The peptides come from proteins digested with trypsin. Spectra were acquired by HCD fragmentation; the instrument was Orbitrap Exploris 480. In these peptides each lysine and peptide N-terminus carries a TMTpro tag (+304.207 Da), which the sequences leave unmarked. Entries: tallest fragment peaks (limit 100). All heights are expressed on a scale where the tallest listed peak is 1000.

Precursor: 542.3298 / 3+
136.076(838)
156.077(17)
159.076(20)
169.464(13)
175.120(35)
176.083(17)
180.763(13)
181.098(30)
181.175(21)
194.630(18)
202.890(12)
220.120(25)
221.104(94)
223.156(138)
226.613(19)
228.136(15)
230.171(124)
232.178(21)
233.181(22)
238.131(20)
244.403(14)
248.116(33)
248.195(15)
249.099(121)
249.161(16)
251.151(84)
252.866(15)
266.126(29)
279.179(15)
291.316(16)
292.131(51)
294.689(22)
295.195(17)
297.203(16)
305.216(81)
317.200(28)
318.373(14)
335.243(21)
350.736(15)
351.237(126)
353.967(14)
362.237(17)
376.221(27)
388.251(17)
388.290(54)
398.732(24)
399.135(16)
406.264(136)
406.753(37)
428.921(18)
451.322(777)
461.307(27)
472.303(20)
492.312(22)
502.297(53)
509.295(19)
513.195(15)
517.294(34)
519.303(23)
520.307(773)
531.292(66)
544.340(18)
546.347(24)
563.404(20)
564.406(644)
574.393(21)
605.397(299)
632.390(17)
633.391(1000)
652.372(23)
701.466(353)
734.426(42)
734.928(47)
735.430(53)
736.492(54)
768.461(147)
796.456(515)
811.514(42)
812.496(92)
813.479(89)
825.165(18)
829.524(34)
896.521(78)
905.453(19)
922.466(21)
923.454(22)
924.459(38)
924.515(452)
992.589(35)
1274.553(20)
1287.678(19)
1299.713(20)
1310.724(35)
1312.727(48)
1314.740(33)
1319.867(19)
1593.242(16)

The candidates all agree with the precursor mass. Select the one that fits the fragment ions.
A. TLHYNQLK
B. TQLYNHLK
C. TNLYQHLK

C - TNLYQHLK. How many b and y ions does each candidate match? 4 for A, 7 for B and 12 for C.

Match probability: 99%
Explained peaks: 136.076 is imm. Y, 223.156 is HL-CO internal, 228.136 is NL internal, 238.131 is QH-CO internal, 251.151 is HL internal, 266.126 is QH internal, 292.131 is YQ internal, 305.216 is cleaved tag, 351.237 is y3++, 406.264 is b1, 406.753 is y4-NH3++, 451.322 is y1, 492.312 is a2, 502.297 is b2-H2O, 520.307 is b2, 531.292 is b6++, 564.406 is y2, 605.397 is a3, 633.391 is b3, 701.466 is y3, 768.461 is a4, 796.456 is b4, 811.514 is y4-H2O, 812.496 is y4-NH3, 829.524 is y4, 896.521 is a5, 924.515 is b5, 992.589 is y5